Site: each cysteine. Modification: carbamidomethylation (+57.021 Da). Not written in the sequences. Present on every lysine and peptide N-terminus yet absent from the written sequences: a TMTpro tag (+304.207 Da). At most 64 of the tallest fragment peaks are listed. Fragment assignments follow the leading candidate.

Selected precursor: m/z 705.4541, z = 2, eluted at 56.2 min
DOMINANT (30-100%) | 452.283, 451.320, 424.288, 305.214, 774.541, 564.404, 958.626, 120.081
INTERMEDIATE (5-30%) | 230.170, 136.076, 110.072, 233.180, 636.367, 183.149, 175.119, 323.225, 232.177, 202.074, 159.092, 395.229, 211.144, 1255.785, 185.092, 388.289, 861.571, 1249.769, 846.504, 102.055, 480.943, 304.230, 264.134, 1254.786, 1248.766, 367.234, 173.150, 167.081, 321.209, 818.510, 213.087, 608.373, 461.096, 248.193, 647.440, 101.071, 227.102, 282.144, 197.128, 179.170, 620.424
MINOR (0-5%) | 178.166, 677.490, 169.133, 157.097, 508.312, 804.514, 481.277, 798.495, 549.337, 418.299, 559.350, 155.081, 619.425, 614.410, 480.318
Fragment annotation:
y1	451.320
y2	564.404
y3	677.490
y4	774.541
y5	861.571
y6	958.626
b1	452.283
b2	549.337
b3	636.367
b5	846.504
a1	424.288
a3	608.373
a5	818.510
internal PS-CO	157.097
internal PS-H2O	167.081
internal PI-CO	183.149
internal PS	185.092
internal PI	211.144
internal PSP-H2O	264.134
internal PSP	282.144
internal PSPI	395.229
internal PSPIL	508.312
imm. F	120.081
cleaved tag	305.214
What it could be:
  FPSPILK [near certain]
PTMs: only the fixed ones
Molecular formula: C56[13C]14H114N10[15N]4O15
Theoretical neutral mass: 1408.8939 Da
Precursor mass error: -0.2 ppm
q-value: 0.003
Residues whose order the peaks leave open: none

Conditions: The sample was obtained from Homo sapiens. Recorded for this sample: strain: HEK293; material: cells; fraction: 2. Enzyme used for proteolysis: trypsin. Precursors were fragmented using HCD; instrument: Q Exactive.